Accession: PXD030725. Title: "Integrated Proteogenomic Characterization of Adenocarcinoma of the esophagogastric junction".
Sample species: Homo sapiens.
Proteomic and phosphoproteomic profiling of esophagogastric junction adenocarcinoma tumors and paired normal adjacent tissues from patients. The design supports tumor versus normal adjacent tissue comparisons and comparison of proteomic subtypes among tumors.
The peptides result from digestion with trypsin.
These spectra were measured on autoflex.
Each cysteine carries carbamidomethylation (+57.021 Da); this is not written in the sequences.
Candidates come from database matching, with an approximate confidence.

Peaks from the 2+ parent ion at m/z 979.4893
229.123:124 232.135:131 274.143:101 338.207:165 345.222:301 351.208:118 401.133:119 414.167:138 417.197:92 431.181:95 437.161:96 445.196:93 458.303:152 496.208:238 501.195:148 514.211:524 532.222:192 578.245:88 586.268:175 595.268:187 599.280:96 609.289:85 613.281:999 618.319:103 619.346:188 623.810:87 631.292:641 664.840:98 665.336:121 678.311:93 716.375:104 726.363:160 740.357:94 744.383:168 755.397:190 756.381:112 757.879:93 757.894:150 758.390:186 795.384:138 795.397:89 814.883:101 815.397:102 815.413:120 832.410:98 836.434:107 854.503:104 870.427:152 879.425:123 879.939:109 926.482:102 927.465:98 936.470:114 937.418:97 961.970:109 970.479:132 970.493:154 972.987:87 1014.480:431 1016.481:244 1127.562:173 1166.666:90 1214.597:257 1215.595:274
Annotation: 345.222 = y3, 458.303 = y4, 755.397 = y6, 870.427 = y7, 1014.480 = y9, 1127.562 = y10, 1214.597 = y11, 879.425 = y16²⁺, 445.196 = b4, 532.222 = b5, 631.292 = b6, 744.383 = b7, 599.280 = y11-NH3²⁺, 927.465 = y17-NH3²⁺, 514.211 = b5-H2O, 613.281 = b6-H2O, 726.363 = b7-H2O, 926.482 = b9-H2O, 417.197 = a4, 970.479 = p-H2O²⁺, 1215.595 = y11 iso1
Match: SIEDSVISLSGDHCIIGR
Conf.: 0.99
Chemical formula: C81H136N24O30S
Precursor error: +3.3 ppm
Explained intensity: 50%
Bond coverage: 11 of 17
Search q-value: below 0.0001
Protein: Superoxide dismutase [Cu-Zn] (SOD1, P00441)
Protein positions: 99-116